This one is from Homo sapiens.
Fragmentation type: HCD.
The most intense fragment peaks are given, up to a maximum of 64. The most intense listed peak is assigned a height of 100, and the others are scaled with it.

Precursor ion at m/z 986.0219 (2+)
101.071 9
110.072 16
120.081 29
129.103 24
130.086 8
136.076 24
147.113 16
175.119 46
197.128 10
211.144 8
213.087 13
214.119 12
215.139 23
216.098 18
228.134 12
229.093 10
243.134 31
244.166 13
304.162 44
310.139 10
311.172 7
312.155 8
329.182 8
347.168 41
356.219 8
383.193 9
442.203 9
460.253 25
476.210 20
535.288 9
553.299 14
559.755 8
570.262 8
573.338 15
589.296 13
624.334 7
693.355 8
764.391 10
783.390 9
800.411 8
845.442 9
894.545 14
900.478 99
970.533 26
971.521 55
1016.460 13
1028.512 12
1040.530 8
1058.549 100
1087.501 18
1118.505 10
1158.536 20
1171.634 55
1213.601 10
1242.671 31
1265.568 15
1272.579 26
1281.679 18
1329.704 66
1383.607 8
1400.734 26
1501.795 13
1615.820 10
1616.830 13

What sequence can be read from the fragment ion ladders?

Precursor at m/z 986.0219 and 2+, hence neutral mass 1970.029 Da.

Stepping through the y ions from the C-terminus, beginning from water plus a proton (19.018):
y1 175.119: +156.101 = R
y2 304.162: +129.043 = E
y4 476.210: +172.048 = a gap (could be D + G, in either order)
y5 589.296: +113.086 = L/I
y? 900.478: +311.182 = residues left unassigned
y? 971.521: +71.043 = A
y? 1058.549: +87.028 = S
y? 1171.634: +113.085 = L/I
y? 1242.671: +71.037 = A
y? 1329.704: +87.033 = S
y? 1400.734: +71.030 = A
y? 1501.795: +101.061 = T
y? 1615.820: +114.025 = N
Subtract the last y ion from the whole peptide (MH+): 355.22 = residues left unassigned

Stepping through the b ions from the N-terminus, beginning from a proton (1.007):
b2 243.134: +242.127 = a gap (could be E + L/I, or K + N, in either order)
b3 356.219: +113.085 = L/I
b? 800.411: +444.192 = residues left unassigned

The steps fix {242.127}LNTASALSA{311.182}L{172.048}ER, where a mass stands for residues that they leave open. Any L could be I.

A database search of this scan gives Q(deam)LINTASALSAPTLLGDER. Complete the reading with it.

Q(deam)L accounts for the 242.127 gap (calc. 242.127).
PTL accounts for the 311.182 gap (calc. 311.185).
GD accounts for the 172.048 gap (calc. 172.048).
Whole peptide: calculated 1970.032 Da, measured 1970.029.

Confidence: 99%
Marked peaks: 175.119 = y1, 215.139 = a2, 216.098 = int. NT, 228.134 = int. IN, 243.134 = b2, 304.162 = y2, 311.172 = int. INT-H2O, 329.182 = int. INT, 356.219 = b3, 476.210 = y4, 553.299 = b5-H2O, 589.296 = y5, 624.334 = b6-H2O, 783.390 = b8-NH3, 800.411 = b8, 900.478 = y8, 971.521 = y9, 1040.530 = y10-H2O, 1058.549 = y10, 1171.634 = y11, 1242.671 = y12, 1329.704 = y13, 1400.734 = y14, 1501.795 = y15, 1615.820 = y16, 1616.830 = y16 isotope